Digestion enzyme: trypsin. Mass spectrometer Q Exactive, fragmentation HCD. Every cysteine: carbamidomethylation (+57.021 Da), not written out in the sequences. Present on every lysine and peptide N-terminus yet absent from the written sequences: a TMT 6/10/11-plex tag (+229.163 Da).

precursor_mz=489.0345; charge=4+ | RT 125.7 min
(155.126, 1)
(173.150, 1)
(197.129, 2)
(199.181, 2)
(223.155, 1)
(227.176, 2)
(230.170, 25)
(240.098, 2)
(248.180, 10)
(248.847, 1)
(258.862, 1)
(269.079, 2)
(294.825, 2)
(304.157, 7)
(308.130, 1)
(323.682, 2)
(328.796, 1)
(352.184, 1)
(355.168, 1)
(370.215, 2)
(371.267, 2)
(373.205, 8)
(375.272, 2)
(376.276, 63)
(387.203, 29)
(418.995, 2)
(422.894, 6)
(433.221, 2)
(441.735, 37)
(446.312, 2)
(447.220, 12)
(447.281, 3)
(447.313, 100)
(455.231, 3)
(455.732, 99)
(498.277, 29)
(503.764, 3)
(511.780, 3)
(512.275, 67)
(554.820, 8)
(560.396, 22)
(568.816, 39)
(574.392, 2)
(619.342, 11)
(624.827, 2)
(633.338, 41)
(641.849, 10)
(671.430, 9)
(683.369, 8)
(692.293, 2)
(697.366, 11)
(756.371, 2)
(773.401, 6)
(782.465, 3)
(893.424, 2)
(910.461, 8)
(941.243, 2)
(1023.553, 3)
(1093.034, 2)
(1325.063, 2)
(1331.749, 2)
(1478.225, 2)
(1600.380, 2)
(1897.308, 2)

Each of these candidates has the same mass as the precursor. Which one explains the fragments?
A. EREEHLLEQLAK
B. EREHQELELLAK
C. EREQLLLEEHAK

Option A. Matches among the b and y ions: 12 for A, 4 for B and 2 for C.

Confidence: 99%
Peak labels:
mz,ion
199.18,int. LL-CO
227.18,int. LL
230.17,tag ion
304.16,b5^3
376.28,y1
387.20,b4^2
447.22,b5-NH3^2
447.31,y2
455.73,b5^2
503.76,b6-NH3^2
512.28,b6^2
560.40,y3
568.82,b7^2
624.83,b8-NH3^2
633.34,b8^2
671.43,y4-NH3
697.37,b9^2
756.37,b4-NH3
773.40,b4
893.42,b5-NH3
910.46,b5